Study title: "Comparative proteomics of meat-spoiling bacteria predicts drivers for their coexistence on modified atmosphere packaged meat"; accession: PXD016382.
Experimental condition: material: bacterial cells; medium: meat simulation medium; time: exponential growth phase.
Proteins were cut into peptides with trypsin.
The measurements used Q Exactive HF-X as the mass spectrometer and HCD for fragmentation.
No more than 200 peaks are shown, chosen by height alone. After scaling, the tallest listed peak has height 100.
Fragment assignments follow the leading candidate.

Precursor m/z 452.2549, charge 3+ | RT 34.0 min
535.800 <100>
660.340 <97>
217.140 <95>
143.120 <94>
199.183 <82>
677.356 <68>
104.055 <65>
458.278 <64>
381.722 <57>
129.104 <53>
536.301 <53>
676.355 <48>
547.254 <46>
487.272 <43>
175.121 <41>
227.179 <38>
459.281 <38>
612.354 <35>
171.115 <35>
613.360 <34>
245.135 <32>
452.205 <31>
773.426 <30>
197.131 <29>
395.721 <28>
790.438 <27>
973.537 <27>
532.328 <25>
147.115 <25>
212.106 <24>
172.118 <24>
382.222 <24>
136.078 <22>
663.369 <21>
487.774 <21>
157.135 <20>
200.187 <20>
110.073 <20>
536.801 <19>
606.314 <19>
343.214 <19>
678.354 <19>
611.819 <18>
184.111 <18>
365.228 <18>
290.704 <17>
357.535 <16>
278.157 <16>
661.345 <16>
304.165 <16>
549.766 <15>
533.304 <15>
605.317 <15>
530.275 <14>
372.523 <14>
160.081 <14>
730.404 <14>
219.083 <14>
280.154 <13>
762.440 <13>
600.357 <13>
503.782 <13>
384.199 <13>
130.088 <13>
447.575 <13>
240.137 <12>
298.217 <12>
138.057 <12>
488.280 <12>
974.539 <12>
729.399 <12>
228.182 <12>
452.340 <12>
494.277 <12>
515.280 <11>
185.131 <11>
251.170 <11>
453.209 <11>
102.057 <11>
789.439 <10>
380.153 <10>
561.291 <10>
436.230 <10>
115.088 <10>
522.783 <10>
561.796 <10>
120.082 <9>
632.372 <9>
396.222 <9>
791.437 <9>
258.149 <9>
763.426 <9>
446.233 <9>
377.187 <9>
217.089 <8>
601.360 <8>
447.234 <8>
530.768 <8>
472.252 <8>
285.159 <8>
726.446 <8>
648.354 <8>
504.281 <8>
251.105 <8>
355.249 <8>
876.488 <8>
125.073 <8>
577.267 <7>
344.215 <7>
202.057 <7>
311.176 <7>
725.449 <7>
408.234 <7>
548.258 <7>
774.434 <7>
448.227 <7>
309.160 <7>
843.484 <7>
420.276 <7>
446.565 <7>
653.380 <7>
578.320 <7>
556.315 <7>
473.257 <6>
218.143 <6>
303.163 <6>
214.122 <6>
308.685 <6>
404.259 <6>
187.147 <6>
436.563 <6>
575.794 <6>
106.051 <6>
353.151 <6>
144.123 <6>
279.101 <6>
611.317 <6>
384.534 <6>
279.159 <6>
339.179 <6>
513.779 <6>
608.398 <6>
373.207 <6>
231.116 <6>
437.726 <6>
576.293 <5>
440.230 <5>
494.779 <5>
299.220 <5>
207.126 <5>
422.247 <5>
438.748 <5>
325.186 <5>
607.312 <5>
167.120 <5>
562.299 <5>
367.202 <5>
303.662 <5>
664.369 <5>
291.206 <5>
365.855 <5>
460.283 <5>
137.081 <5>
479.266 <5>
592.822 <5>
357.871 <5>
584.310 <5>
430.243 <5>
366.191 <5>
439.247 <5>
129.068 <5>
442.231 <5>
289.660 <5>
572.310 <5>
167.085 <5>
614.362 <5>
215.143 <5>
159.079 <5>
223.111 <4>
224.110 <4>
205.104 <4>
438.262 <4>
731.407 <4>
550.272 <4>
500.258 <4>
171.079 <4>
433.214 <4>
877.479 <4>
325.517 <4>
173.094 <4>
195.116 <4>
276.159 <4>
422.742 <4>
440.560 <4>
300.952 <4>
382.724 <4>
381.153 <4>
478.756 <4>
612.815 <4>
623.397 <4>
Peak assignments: y1 (175.121) | y5 (532.328) | y6 (663.369) | y7 (762.440) | y7(2+) (381.722) | y8 (876.488) | y8(2+) (438.748) | y9 (973.537) | y9(2+) (487.272) | y10(2+) (535.800) | y10(3+) (357.535) | y11(2+) (592.822) | b2 (171.115) | b3 (285.159) | b5 (479.266) | y4-17 (458.278) | y7-17(2+) (373.207) | y9-17(2+) (478.756) | y11-17(2+) (584.310) | a2 (143.120) | internal-NPP (309.160) | internal-VNP (311.176) | immonium M (104.055) | a2+i (144.123) | y10(3+)+i (357.871) | y7(2+)+i (382.222) | y7(2+)+2i (382.724) | y8(2+)+i (439.247) | y4-17+i (459.281) | y4-17+2i (460.283) | y9(2+)+i (487.774) | y9(2+)+2i (488.280) | y10(2+)+i (536.301) | y10(2+)+2i (536.801) | y6+i (664.369) | y9+i (974.539)
Possible sequences:
1) AVNPPNVMGATKR: 99%
Theoretical neutral mass: 1353.7187 Da
Error: +17.8 ppm
Explained intensity: 29%
Bonds covered: 8 of 12
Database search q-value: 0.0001
Measured neutral mass: 1353.743 Da
Residues whose order the peaks leave open: A1-V2, G9-K12